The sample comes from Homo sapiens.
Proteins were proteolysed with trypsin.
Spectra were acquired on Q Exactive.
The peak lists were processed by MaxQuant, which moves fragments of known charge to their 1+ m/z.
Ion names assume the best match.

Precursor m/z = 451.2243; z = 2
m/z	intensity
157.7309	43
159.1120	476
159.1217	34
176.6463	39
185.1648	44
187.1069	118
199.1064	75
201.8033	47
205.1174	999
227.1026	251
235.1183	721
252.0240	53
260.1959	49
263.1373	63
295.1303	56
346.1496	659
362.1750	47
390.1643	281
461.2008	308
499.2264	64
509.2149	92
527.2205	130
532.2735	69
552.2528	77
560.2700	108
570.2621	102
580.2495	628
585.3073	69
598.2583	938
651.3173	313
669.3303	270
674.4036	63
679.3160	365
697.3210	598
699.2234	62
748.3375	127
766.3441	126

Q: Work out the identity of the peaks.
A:
205.1174	y(2) +SV
235.1183	b(2) +HP
527.2205	b(4) +EY
598.2583	b(5) +A
697.3210	b(6) +V
187.1069	y(2)-H2O
346.1496	b(3)-H2O
509.2149	b(4)-H2O
580.2495	b(5)-H2O
679.3160	b(6)-H2O
766.3441	b(7)-H2O
499.2264	a(4)
570.2621	a(5)
669.3303	a(6)
199.1064	int PE-CO
227.1026	int PE
390.1643	int PEY
461.2008	int PEYA
560.2700	int PEYAV

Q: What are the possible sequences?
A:
* HPEYAVSV (probable, 95%)

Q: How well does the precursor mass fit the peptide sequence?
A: Compared with the calculated m/z (451.2243), the error amounts to -0.1 ppm.

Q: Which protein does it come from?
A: Albumin (ALB, P02769, Bos taurus), residues 361 to 368.

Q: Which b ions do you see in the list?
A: b2, b4, b5 and b6.

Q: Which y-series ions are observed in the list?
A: y2.